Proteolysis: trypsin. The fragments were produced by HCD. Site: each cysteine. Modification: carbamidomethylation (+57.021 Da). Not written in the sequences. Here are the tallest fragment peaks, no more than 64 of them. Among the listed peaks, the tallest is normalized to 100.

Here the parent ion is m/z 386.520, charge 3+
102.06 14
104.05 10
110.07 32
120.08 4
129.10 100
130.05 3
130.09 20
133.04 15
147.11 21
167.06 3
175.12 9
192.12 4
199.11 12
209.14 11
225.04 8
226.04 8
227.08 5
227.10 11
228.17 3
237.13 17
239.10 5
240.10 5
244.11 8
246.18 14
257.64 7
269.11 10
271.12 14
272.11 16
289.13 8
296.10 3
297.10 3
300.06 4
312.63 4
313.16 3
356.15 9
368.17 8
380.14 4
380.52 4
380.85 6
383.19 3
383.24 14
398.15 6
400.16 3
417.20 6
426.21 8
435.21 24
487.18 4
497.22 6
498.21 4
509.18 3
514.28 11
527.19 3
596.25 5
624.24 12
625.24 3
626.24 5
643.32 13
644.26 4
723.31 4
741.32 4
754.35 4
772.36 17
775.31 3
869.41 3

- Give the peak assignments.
  102.06 → Imm-E
104.05 → Imm-M
110.07 → Imm-H
129.10 → y(1)-H2O
130.09 → y(1)-NH3
133.04 → a(1)
147.11 → y(1)
192.12 → y(3)²⁺
199.11 → internal-PE-CO
209.14 → internal-HV-CO
227.10 → internal-PE
228.17 → y(2)-H2O
237.13 → internal-HV
246.18 → y(2)
257.64 → y(4)²⁺
269.11 → internal-MH
271.12 → b(2)-H2O
272.11 → b(2)-NH3
289.13 → b(2)
313.16 → y(5)-H2O²⁺
356.15 → internal-PEE
368.17 → b(3)-H2O
380.14 → internal-EMH-H2O
380.52 → parent-H2O³⁺
380.85 → parent-NH3³⁺
383.24 → y(3)
398.15 → internal-EMH
426.21 → y(7)-H2O²⁺
435.21 → y(7)²⁺
487.18 → internal-PEEM
497.22 → b(4)-H2O
498.21 → b(4)-NH3
514.28 → y(4)
527.19 → internal-EEMH
624.24 → internal-PEEMH
643.32 → y(5)
644.26 → b(5)
723.31 → internal-PEEMHV
754.35 → y(6)-H2O
772.36 → y(6)
775.31 → b(6)
869.41 → y(7)

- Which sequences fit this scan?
  CKPEEMHVK (confidence 99%)